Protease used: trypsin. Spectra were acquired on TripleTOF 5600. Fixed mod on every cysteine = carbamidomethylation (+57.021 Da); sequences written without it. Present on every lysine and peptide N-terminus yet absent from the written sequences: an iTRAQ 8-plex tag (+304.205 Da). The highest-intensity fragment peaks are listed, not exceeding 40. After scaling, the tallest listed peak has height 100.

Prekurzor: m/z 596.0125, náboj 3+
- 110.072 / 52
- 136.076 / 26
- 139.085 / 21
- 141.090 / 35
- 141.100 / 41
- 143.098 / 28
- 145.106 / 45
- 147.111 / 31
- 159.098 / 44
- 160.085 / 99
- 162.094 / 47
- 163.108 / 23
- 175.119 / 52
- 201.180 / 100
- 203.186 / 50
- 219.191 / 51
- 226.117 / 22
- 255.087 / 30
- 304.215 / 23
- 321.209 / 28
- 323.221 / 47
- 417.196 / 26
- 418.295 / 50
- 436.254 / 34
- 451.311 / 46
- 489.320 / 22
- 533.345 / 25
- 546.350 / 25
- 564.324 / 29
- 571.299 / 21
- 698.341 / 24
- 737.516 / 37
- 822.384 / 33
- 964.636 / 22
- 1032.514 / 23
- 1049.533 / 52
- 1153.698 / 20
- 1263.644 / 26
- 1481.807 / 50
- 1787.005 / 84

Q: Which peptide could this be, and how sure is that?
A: KQVEELFER
Confidence: 0.98
Not ruled out: nothing close

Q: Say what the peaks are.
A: 175.12: y1, 226.12: y3²⁺, 564.32: y4, 737.52: b1, 822.38: y6, 964.64: b3, 1032.51: y8-NH3, 1049.53: y8

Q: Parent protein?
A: General transcription factor II-I (Gtf2i, Q9ESZ8), residues 363 to 371.